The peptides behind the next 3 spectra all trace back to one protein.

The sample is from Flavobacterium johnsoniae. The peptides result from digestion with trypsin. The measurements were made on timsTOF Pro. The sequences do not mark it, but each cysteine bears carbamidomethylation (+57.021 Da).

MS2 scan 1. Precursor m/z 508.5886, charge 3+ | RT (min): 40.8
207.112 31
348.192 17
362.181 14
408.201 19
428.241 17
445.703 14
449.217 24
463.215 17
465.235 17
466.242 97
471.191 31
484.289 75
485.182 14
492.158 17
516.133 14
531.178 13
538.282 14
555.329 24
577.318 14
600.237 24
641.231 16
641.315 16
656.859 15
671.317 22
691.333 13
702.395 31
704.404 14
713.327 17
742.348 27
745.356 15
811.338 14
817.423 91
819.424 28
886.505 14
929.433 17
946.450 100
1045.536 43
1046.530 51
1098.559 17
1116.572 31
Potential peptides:
1. MLYAVEDFAHLSK, 99%
Identified fragments:
207.112 31 ?
348.192 17 LYA internal
362.181 14 ?
408.201 19 b3
428.241 17 ?
445.703 14 ?
449.217 24 ?
463.215 17 ?
465.235 17 ?
466.242 97 ?
471.191 31 ?
484.289 75 y4
485.182 14 ?
492.158 17 ?
516.133 14 ?
531.178 13 ?
538.282 14 ?
555.329 24 y5
577.318 14 ?
600.237 24 ?
641.231 16 ?
641.315 16 ?
656.859 15 ?
671.317 22 ?
691.333 13 ?
702.395 31 y6
704.404 14 ?
713.327 17 ?
742.348 27 ?
745.356 15 ?
811.338 14 ?
817.423 91 y7
819.424 28 ?
886.505 14 ?
929.433 17 y8-NH3
946.450 100 ?
1045.536 43 y9
1046.530 51 y9 isotope
1098.559 17 y10-H2O
1116.572 31 y10

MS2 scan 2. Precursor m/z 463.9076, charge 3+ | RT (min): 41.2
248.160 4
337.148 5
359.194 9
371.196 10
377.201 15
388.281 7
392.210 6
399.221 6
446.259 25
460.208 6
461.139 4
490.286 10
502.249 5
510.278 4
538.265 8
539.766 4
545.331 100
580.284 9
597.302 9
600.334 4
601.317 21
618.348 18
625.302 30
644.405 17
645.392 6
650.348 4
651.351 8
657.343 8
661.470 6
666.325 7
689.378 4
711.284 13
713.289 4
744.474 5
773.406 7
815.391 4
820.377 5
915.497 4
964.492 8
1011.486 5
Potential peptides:
1. SFKDFFQLETK, 99%
Identified fragments:
248.160 4 y2
337.148 5 ?
359.194 9 y3-H2O
371.196 10 ?
377.201 15 y3
388.281 7 ?
392.210 6 ?
399.221 6 ?
446.259 25 ?
460.208 6 ?
461.139 4 ?
490.286 10 y4
502.249 5 ?
510.278 4 ?
538.265 8 FKDF internal
539.766 4 ?
545.331 100 ?
580.284 9 ?
597.302 9 a5
600.334 4 y5-H2O
601.317 21 y5-NH3
618.348 18 y5
625.302 30 b5
644.405 17 ?
645.392 6 ?
650.348 4 ?
651.351 8 ?
657.343 8 ?
661.470 6 ?
666.325 7 ?
689.378 4 ?
711.284 13 ?
713.289 4 ?
744.474 5 ?
773.406 7 ?
815.391 4 ?
820.377 5 ?
915.497 4 ?
964.492 8 ?
1011.486 5 ?

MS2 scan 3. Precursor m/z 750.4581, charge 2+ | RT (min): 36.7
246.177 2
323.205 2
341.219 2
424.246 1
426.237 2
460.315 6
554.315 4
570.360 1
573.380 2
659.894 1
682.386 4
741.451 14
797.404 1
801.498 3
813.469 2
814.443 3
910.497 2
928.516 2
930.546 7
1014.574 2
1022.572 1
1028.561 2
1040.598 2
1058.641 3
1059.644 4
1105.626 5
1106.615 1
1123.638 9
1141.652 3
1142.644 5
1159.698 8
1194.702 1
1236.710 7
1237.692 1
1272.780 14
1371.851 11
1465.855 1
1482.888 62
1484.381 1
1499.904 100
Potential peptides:
1. QVLTKEDIITIVK, 99%
Identified fragments:
246.177 2 y2
323.205 2 b3-H2O
341.219 2 b3
424.246 1 ?
426.237 2 ?
460.315 6 y4
554.315 4 ?
570.360 1 b5
573.380 2 ?
659.894 1 ?
682.386 4 b6-NH3
741.451 14 p-H2O^2+
797.404 1 b7-NH3
801.498 3 y7
813.469 2 ?
814.443 3 b7
910.497 2 b8-NH3
928.516 2 ?
930.546 7 y8
1014.574 2 ?
1022.572 1 b9-H2O
1028.561 2 ?
1040.598 2 b9
1058.641 3 y9
1059.644 4 y9 isotope
1105.626 5 ?
1106.615 1 ?
1123.638 9 b10-H2O
1141.652 3 b10
1142.644 5 ?
1159.698 8 y10
1194.702 1 ?
1236.710 7 b11-H2O
1237.692 1 b11-NH3
1272.780 14 y11
1371.851 11 y12
1465.855 1 ?
1482.888 62 ?
1484.381 1 ?
1499.904 100 p

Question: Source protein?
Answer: DNA-directed RNA polymerase subunit beta (rpoB, A5FIJ3).

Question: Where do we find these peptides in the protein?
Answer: SFKDFFQLETK (30-40), QVLTKEDIITIVK (378-390), MLYAVEDFAHLSK (969-981).

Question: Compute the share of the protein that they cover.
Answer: They account for 37 of the protein's 1270 residues (3%).